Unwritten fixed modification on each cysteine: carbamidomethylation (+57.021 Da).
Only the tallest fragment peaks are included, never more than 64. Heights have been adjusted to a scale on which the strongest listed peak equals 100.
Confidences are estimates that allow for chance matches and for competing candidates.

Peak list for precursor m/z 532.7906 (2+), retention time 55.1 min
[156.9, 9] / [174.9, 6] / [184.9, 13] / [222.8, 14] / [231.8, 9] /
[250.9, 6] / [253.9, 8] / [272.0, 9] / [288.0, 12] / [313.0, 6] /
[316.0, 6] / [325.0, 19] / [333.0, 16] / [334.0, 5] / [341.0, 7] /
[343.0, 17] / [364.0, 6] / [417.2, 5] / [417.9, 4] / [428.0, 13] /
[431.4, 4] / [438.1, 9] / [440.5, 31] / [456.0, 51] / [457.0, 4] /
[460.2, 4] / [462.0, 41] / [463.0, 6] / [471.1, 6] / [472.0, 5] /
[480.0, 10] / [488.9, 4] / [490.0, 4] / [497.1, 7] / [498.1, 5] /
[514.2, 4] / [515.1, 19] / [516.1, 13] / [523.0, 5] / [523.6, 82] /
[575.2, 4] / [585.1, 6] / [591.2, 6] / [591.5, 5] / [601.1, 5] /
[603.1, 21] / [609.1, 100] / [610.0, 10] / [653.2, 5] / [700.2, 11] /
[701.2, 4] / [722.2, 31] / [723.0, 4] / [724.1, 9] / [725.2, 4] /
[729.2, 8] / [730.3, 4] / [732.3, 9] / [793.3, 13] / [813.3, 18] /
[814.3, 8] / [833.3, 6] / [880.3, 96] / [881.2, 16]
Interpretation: AISALFETGR, probability 99%
Modified residues: none
Error: +0.4 ppm
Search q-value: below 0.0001
Measured neutral mass: 1063.567 Da
Annotation: {"174.9": "y1 +R", "231.8": "y2 +G", "333.0": "y3 +T", "462.0": "y4 +E", "609.1": "y5 +F", "722.2": "y6 +L", "793.3": "y7 +A", "880.3": "y8 +S", "440.5": "y8 2+", "497.1": "y9 2+ +I", "184.9": "b2 +AI", "272.0": "b3 +S", "343.0": "b4 +A", "456.0": "b5 +L", "603.1": "b6 +F", "732.3": "b7 +E", "833.3": "b8 +T", "316.0": "y3-NH3", "591.2": "y5-H2O", "253.9": "b3-H2O", "325.0": "b4-H2O", "438.1": "b5-H2O", "585.1": "b6-H2O", "575.2": "a6", "156.9": "y1-H2O or a2", "523.6": "prec-H2O 2+", "457.0": "b5 iso1", "463.0": "y4 iso1", "610.0": "y5 iso1", "723.0": "y6 iso1", "881.2": "y8 iso1"}

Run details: The sample was prepared from Rhizobium cf. leguminosarum. Proteins were cut into peptides with trypsin. The mass spectrometer used was LTQ Orbitrap Elite, with CID as the fragmentation method. Low-resolution MS/MS; allow 0.5 m/z on fragment masses.